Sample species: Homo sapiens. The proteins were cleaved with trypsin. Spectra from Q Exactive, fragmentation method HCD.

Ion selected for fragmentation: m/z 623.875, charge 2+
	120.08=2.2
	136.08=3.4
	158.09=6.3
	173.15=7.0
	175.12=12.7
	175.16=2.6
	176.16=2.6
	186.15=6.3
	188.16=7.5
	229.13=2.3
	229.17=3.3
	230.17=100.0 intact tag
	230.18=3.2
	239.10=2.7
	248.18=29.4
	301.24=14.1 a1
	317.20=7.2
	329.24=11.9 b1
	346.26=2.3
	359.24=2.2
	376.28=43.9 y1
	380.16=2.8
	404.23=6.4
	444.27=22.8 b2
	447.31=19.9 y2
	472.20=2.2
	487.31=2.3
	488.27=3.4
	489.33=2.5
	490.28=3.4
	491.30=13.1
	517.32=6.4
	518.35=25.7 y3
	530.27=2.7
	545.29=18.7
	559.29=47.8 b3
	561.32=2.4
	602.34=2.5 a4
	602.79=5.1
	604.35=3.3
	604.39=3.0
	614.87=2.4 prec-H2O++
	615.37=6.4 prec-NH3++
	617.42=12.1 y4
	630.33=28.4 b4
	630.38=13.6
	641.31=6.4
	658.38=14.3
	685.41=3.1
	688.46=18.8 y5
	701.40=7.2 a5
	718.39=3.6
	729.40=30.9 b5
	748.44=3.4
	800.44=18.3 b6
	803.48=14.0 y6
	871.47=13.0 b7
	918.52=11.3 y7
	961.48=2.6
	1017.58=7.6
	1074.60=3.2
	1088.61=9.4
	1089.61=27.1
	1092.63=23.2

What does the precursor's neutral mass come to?
The value is 1245.735 Da, the product of (m/z − 1.00728) and 2.

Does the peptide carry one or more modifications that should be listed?
Yes. To be listed: a TMT 6/10/11-plex tag on the N-terminus and a TMT 6/10/11-plex tag on K8.

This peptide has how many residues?
Peptide length = 8 residues.

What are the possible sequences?
[TMT6plex]-VDDAVAAK[TMT6plex] [99%]

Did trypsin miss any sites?
No site was missed.